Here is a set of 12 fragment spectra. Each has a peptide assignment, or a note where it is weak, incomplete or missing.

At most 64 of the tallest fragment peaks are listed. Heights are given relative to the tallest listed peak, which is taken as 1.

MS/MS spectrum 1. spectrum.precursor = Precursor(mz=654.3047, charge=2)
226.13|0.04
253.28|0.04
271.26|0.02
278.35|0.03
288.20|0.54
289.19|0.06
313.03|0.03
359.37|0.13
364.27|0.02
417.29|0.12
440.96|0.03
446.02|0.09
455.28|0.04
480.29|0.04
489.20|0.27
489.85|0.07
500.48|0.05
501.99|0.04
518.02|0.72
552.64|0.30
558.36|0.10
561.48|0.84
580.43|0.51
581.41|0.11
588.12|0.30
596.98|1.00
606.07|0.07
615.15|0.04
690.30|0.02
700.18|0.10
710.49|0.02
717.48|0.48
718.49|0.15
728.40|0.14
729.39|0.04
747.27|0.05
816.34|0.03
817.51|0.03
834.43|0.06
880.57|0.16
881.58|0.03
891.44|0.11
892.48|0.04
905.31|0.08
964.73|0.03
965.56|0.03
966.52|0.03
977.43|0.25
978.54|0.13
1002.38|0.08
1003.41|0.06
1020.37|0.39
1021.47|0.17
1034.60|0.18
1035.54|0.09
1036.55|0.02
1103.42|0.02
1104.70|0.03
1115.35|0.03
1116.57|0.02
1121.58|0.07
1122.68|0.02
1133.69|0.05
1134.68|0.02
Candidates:
* DASGPYHYQ[Deamidated]LR (0.99)
Mods: deamidation on Q9
Intensity explained: 79%
Bonds covered: 10 of 10
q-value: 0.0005
Protein: Putative aminopeptidase YhfE (yhfE, O07603)
Protein positions: 261-271
Stretches of unproven order: none
Explained peaks:
596.98,y10 2+
561.48,y9 2+
518.02,y8 2+
288.20,y2
580.43,y4
717.48,y5
1020.37,b9
489.20,y7 2+
977.43,y7
1034.60,y8
1021.47,b9 13C
880.57,y6
718.49,y5 13C
728.40,b7
978.54,y7 13C
359.37,y5 2+
417.29,y3
891.44,b8
581.41,y4 13C
558.36,b10-H2O 2+
1035.54,y8 13C
1002.38,b9-H2O
1121.58,y9
1133.69,b10
729.39,b7 13C
892.48,b8 13C
440.96,y6 2+
881.58,y6 13C
1134.68,b10 13C
710.49,b7-H2O
271.26,y2-NH3
1122.68,y9 13C

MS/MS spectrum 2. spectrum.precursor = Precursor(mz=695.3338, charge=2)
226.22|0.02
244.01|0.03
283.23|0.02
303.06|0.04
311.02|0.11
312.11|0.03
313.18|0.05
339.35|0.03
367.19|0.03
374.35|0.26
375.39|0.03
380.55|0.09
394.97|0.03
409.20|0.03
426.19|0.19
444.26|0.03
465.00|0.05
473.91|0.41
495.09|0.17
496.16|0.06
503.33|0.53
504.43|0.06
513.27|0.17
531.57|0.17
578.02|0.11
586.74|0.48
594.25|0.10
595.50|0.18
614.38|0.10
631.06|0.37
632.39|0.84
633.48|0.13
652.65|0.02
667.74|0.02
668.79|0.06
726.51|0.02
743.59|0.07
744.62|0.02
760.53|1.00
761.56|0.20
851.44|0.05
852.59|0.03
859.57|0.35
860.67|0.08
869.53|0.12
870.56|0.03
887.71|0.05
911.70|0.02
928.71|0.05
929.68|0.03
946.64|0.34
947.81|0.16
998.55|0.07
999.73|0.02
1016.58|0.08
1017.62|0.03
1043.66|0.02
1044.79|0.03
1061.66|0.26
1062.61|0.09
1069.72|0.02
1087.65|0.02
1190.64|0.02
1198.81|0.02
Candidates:
* Q[Deamidated]AQDSVKEEAQR (0.80)
* QAQ[Deamidated]DSVKEEAQR (0.20)
The doubt is over which residue is modified.
Protein: Small ribosomal subunit protein uS2 (rpsB, P21464)
Protein positions: 75-86
Explained peaks, taking the likeliest candidate:
760.53,y6
632.39,y5
503.33,y4
473.91,y8 2+
631.06,y11 2+
859.57,y7
946.64,y8
374.35,y3
1061.66,y9
761.56,y6 13C
426.19,b4-H2O
595.50,y10 2+
513.27,b5-H2O
531.57,y9 2+
947.81,y8 13C
633.48,y5 13C
869.53,b8-H2O
614.38,y5-H2O
1062.61,y9 13C
860.67,y7 13C
1016.58,b9
743.59,y6-NH3
998.55,b9-H2O
504.43,y4 13C
928.71,y8-H2O
444.26,b4
375.39,y3 13C
1017.62,b9 13C
1043.66,y9-H2O
744.62,y6-NH3 13C
1087.65,b10
999.73,b9-H2O 13C

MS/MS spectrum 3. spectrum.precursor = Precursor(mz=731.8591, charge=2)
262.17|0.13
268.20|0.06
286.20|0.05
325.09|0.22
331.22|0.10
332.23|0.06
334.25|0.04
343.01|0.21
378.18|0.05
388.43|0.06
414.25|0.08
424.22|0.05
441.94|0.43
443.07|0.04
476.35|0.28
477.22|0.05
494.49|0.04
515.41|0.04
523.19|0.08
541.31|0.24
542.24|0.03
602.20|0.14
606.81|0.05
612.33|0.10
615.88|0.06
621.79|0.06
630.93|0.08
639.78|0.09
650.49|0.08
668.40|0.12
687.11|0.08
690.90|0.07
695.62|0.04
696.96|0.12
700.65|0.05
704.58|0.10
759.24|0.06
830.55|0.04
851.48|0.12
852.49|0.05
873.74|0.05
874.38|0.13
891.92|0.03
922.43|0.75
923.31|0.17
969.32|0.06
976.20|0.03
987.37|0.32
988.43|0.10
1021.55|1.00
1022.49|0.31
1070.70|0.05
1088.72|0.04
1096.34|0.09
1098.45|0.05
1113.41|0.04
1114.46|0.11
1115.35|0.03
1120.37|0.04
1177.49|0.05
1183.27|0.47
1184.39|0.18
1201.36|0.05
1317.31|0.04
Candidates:
* [Delta:H(2)C(2)]-DGSGVVAM[Oxidation]DITIDK (0.85)
Mods: an acetaldehyde adduct on the N-terminus and oxidation on M8
Intensity explained: 59%
Bonds covered: 9 of 13
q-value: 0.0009
Protein: Methyl-accepting chemotaxis protein McpB (mcpB, P39215)
Protein positions: 175-188
Stretches of unproven order: D1-S3, T11-I12, D13-K14
Explained peaks:
1021.55,y9
922.43,y8
987.37,b10
1022.49,y9 13C
476.35,y4
541.31,b6
325.09,b4-H2O
343.01,b4
923.31,y8 13C
874.38,b9
262.17,y2
851.48,y7
988.43,b10 13C
704.58,y6
612.33,b7
523.19,b6-H2O
414.25,a5
759.24,b8
268.20,b3-H2O
852.49,y7 13C
286.20,b3
424.22,b5-H2O
477.22,y4 13C
542.24,b6 13C

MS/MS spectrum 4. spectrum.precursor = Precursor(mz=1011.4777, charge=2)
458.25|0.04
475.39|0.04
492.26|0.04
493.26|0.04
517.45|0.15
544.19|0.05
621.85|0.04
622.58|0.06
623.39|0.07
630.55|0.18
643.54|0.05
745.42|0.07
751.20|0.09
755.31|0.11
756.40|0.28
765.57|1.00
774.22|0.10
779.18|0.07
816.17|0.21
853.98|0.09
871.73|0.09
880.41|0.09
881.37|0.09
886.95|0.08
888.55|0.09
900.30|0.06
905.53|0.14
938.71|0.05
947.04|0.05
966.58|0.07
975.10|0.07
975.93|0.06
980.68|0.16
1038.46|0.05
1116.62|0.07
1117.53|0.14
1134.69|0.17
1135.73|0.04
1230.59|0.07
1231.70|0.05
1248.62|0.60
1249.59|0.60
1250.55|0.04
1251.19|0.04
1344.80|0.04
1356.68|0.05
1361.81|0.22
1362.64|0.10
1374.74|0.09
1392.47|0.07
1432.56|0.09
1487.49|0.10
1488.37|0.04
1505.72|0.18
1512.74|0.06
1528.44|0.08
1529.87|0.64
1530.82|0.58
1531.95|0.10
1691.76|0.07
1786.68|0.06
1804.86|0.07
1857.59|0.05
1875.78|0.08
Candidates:
* FDQ[Deamidated]TPALNQTC[Carbamidomethyl]DIGEIAK (0.90)
Mods: deamidation on Q3 and carbamidomethylation on C11
Intensity explained: 77%
Bonds covered: 14 of 17
Protein: Ribonuclease J2 (rnjB, O31760)
Protein positions: 167-184
Stretches of unproven order: F1-D2, Q9-T10, G14-E15
Explained peaks:
765.57,y14 2+
1529.87,y14
1248.62,y11
1249.59,a11
1530.82,y14 13C
756.40,b7-H2O
1361.81,y12
816.17,y15 2+
630.55,y6
1505.72,b13
1134.69,y10
517.45,y5
905.53,y8
1117.53,b10
774.22,b7
1362.64,y12 13C
880.41,y16 2+
888.55,b8
1432.56,y13
1374.74,b12-H2O
871.73,y16-H2O 2+ or b8-NH3
1875.78,b17
1230.59,y11-H2O
745.42,y7
1116.62,y10-H2O
1804.86,b16
1691.76,b15
1392.47,b12
1512.74,y14-NH3
643.54,b6-H2O
1344.80,y12-NH3
1135.73,y10 13C
493.26,b4
475.39,b4-H2O

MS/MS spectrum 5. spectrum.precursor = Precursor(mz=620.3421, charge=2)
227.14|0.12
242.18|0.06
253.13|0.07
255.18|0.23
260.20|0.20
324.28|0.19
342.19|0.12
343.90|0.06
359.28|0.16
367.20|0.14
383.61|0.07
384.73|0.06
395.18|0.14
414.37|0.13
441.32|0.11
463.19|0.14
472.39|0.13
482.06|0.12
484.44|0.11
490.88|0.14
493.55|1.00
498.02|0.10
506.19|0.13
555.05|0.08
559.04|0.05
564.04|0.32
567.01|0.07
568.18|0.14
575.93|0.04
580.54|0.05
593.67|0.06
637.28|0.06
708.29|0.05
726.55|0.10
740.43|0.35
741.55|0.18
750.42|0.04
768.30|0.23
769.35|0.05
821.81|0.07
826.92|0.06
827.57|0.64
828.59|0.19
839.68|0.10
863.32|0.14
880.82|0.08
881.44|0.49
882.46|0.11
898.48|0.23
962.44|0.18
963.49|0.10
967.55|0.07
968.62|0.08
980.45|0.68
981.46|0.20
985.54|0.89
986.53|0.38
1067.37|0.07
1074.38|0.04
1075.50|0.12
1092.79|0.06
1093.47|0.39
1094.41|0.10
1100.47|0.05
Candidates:
* [Delta:H(2)C(2)]-IDSASHMIVLK (0.85)
Mods: an acetaldehyde adduct on the N-terminus
Intensity explained: 78%
Bonds covered: 10 of 10
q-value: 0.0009
Protein: Arginine repressor (argR, P17893)
Protein positions: 87-97
Stretches of unproven order: none
Explained peaks:
493.55,y9 2+
985.54,y9
980.45,b9
827.57,y7
881.44,b8
1093.47,b10
986.53,y9 13C
740.43,y6
898.48,y8
768.30,b7
255.18,b2
260.20,y2
981.46,b9 13C
828.59,y7 13C
324.28,b3-H2O
741.55,y6 13C
962.44,b9-H2O
359.28,y3
863.32,b8-H2O
395.18,b4-H2O
490.88,b9 2+
414.37,y7 2+
472.39,y4
342.19,b3
227.14,a2
1075.50,b10-H2O
484.44,y9-H2O 2+
882.46,b8 13C
963.49,b9-H2O 13C
1094.41,b10 13C
968.62,y9-NH3
967.55,y9-H2O
242.18,y2-H2O
637.28,b6
769.35,b7 13C
1100.47,y10
750.42,b7-H2O

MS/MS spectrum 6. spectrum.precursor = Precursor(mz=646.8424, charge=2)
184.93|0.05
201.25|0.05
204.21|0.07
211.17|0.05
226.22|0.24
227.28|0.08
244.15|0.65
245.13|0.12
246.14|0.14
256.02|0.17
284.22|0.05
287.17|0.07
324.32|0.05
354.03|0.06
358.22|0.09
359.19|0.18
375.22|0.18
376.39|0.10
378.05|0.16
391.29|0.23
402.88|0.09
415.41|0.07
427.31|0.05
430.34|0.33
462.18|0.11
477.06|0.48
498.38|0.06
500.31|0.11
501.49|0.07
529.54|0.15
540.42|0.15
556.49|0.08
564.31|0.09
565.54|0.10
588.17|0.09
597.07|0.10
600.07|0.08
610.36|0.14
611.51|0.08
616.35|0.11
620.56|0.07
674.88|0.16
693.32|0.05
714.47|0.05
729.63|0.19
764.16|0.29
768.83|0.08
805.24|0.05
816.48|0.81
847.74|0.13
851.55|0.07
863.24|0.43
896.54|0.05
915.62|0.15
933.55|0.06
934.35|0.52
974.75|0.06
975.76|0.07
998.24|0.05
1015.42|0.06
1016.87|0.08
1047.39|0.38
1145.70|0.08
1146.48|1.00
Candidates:
* [Formyl]-AYDVSEAVALVK (0.90)
Mods: formylation on the N-terminus
Intensity explained: 52%
Bonds covered: 9 of 11
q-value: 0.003
Protein: Large ribosomal subunit protein uL1 (rplA, Q06797)
Protein positions: 20-31
Stretches of unproven order: A1-D3
Explained peaks:
1146.48,b11
816.48,y8
934.35,b9
477.06,b4
863.24,b8
1047.39,b10
430.34,y4
764.16,b7
729.63,y7
359.19,y3
378.05,b3
915.62,y9
529.54,y5
246.14,y2
564.31,b5
693.32,b6

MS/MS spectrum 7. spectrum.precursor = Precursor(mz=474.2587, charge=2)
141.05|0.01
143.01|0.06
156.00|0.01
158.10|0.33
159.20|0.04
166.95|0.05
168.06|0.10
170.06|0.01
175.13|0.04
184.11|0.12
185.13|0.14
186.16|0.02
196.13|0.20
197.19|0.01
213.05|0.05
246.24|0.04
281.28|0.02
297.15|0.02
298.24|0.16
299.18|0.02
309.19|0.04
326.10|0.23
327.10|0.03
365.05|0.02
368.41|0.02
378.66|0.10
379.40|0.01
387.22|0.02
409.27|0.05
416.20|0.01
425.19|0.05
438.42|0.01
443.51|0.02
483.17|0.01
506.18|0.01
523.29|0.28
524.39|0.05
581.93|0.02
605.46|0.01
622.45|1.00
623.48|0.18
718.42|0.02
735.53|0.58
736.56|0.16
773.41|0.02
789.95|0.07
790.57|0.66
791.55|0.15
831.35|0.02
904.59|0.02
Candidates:
* [Delta:H(2)C(2)]-WLVNYAR (0.80)
Explained peaks:
622.45,y5
735.53,y6
158.10,y1-NH3
523.29,y4
326.10,b2
623.48,y5 13C
298.24,a2
736.56,y6 13C
185.13,a1
213.05,b1
409.27,y3
524.39,y4 13C
425.19,b3
246.24,y2
309.19,b2-NH3
175.13,y1
368.41,y6 2+

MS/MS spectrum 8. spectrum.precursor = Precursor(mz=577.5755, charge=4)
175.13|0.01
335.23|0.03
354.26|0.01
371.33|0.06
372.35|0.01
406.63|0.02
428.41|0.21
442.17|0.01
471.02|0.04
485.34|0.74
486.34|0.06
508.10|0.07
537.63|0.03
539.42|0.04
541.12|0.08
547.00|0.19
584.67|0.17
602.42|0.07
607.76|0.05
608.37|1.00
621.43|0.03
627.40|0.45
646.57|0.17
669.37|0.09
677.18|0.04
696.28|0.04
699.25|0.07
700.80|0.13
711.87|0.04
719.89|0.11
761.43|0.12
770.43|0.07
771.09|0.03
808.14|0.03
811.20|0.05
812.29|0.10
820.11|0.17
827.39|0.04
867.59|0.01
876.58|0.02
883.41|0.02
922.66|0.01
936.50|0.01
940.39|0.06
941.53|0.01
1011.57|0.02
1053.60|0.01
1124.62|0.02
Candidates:
* [Delta:H(2)C(2)]-FGAGNILLKPASEGTGVIAGGPVR (0.30)
Explained peaks:
485.34,y5
428.41,y4
820.11,b17 2+
761.43,b16-H2O 2+
812.29,b8
669.37,y7
699.25,b7
770.43,b16 2+
486.34,y5 13C
371.33,y3
471.02,b9 2+
335.23,y7 2+
876.58,b18 2+
175.13,y1
372.35,y3 13C

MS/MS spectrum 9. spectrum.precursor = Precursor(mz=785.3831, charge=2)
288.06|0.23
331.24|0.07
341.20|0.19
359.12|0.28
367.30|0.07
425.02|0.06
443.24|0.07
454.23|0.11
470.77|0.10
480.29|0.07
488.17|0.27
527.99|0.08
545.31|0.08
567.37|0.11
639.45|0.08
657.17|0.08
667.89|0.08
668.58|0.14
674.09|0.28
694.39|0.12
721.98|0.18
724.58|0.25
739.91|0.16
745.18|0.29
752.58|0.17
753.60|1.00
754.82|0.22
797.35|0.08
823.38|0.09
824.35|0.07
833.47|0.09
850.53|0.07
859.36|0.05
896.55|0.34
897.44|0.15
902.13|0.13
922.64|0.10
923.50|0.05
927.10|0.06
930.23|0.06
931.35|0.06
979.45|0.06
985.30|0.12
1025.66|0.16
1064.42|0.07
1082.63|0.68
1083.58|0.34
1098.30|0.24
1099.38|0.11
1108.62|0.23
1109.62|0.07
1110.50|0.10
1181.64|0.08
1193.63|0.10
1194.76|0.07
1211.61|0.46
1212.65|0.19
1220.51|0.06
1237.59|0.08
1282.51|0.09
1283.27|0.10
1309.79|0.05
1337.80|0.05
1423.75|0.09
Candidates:
* [Acetyl]-MNAEGEVETILGHK (0.85)
Mods: acetylation on the N-terminus
Intensity explained: 46%
Bonds covered: 11 of 13
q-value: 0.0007
Protein: Ribonuclease R (rnr, O32231)
Protein positions: 192-205
Stretches of unproven order: M1-N2, G12-H13
Explained peaks:
1082.63,y10
1211.61,y11
1083.58,y10 13C
896.55,y8
359.12,b3
488.17,b4
288.06,b2
341.20,y3
1212.65,y11 13C
1025.66,y9
897.44,y8 13C
668.58,y6
985.30,b9-H2O
454.23,y4
567.37,y5
1193.63,y11-H2O
1282.51,y12
1423.75,b13
657.17,b6-NH3
797.35,y7
545.31,b5
1064.42,y10-H2O
331.24,a3
1194.76,y11-H2O 13C

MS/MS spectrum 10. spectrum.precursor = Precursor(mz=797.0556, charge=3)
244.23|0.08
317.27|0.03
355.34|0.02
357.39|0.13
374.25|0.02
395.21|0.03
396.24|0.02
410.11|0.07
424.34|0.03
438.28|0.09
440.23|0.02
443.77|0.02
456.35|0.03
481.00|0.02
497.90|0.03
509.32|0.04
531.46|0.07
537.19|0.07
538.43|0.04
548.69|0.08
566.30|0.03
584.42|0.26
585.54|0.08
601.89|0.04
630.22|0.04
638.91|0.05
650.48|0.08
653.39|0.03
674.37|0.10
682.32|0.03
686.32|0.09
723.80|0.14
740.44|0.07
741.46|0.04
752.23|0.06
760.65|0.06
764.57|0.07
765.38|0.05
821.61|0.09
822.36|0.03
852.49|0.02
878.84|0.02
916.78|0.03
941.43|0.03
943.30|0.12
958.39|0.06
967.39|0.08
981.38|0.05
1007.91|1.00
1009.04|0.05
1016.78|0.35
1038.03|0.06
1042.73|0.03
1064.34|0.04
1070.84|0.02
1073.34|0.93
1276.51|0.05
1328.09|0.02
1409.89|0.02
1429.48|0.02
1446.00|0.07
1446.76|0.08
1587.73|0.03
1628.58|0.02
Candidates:
* NAELN[Deamidated]GNTNAEFAVGEAETVIPK (0.55)
* NAELNGNTN[Deamidated]AEFAVGEAETVIPK (0.15)
* NAELNGN[Deamidated]TNAEFAVGEAETVIPK (0.10)
The doubt is over which residue is modified.
Protein: 23S rRNA (uracil-C(5))-methyltransferase RlmCD (rlmCD, O31503)
Protein positions: 352-374
Explained peaks, taking the likeliest candidate:
1007.91,b20-H2O 2+
1073.34,b21 2+
1016.78,b20 2+
723.80,b14 2+
357.39,y3
943.30,y9
674.37,b13 2+
686.32,y6 or a7
438.28,y4-H2O
548.69,y11-H2O 2+ or y11-NH3 2+
244.23,y2
967.39,b19 2+
1446.76,b14
740.44,y7-NH3
1038.03,y20 2+
1276.51,b12
638.91,b12 2+
741.46,y7-NH3 13C
1042.73,y10
456.35,y4
443.77,y8 2+
852.49,b17 2+

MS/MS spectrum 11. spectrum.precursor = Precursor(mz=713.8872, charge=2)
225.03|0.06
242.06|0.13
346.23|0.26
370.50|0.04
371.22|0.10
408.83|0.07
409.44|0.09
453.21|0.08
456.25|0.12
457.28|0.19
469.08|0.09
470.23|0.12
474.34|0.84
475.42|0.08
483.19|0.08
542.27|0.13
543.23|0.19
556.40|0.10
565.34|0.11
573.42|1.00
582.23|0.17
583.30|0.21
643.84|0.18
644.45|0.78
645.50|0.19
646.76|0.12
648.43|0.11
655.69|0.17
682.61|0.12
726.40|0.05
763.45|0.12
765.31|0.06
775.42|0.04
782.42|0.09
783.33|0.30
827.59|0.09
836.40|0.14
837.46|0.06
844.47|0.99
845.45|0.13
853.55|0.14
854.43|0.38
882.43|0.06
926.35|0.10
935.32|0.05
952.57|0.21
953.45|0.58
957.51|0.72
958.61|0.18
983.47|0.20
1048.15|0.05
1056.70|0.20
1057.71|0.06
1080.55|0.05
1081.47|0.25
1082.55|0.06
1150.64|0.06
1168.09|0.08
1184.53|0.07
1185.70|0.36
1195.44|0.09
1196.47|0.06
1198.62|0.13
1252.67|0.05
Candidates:
* LQQ[Deamidated]VIEAAVQNGR (0.95)
Mods: deamidation on Q3
Intensity explained: 72%
Bonds covered: 9 of 12
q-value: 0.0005
Protein: Ribonuclease J1 (rnjA, Q45493)
Protein positions: 238-250
Stretches of unproven order: L1-Q2, E6-A7, N11-G12
Explained peaks:
573.42,y5
844.47,y8
474.34,y4
644.45,y6
957.51,y9
953.45,b9
854.43,b8
1185.70,y11
783.33,b7
346.23,y3
1081.47,b10
583.30,b5
1056.70,y10
457.28,y4-NH3
645.50,y6 13C
958.61,y9 13C
836.40,b8-H2O
242.06,b2
845.45,y8 13C
456.25,y4-H2O
470.23,b4
565.34,b5-H2O
371.22,b3
556.40,y5-NH3
453.21,b4-NH3
475.42,y4 13C
1082.55,b10 13C
225.03,b2-NH3
765.31,b7-H2O
1057.71,y10 13C
1252.67,b12

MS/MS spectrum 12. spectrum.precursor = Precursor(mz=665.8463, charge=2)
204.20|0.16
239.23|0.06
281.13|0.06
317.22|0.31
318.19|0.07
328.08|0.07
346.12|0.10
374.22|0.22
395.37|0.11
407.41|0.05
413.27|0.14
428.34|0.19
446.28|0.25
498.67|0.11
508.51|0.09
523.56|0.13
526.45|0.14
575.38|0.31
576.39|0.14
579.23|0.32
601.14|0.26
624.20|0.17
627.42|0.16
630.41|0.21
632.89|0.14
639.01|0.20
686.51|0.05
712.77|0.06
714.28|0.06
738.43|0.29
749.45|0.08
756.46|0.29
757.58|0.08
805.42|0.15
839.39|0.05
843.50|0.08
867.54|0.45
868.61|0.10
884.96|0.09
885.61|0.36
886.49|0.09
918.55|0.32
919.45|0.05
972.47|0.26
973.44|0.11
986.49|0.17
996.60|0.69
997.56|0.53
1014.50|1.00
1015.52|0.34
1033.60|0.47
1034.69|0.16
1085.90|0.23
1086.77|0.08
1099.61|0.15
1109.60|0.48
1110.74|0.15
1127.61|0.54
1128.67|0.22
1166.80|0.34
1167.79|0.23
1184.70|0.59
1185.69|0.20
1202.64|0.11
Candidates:
* [Acetyl]-VRDLTEEELGK (0.90)
Mods: acetylation on the N-terminus
Intensity explained: 70%
Bonds covered: 9 of 10
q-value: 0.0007
Protein: Small ribosomal subunit protein uS13 (rpsM, P20282)
Protein positions: 45-55
Stretches of unproven order: V1-R2
Explained peaks:
1014.50,b8
996.60,b8-H2O
1184.70,b10
1127.61,b9
997.56,b8-H2O 13C
1109.60,b9-H2O
1033.60,y9
867.54,b7-H2O
885.61,b7
1015.52,b8 13C
918.55,y8
575.38,y5
317.22,y3
738.43,b6-H2O
756.46,b6
446.28,y4
1128.67,b9 13C
1185.69,b10 13C
428.34,y4-H2O
204.20,y2
1034.69,y9 13C
627.42,b5
805.42,y7
1099.61,a9
1110.74,b9-H2O 13C
526.45,b4
413.27,b3
576.39,y5 13C
395.37,b3-H2O
868.61,b7-H2O 13C
886.49,b7 13C
757.58,b6 13C
281.13,b2-NH3
919.45,y8 13C
686.51,y6-H2O

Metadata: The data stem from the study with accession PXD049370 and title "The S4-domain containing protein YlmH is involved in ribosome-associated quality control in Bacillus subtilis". Taxonomy: Bacillus subtilis subsp. subtilis str. 168. FLAG-tagged protein pulled down with anti-FLAG M2 beads from LB-grown cells, SDS-PAGE, in-gel trypsin digestion, C18 cleanup; Easy-nLC 1200, 50 cm C18 column, 60 min gradient, Q Exactive Plus, HCD, label-free. Peptides were produced with trypsin as the protease. The measurements were made on Q Exactive Plus. Fragment m/z values are accurate only to about 0.5.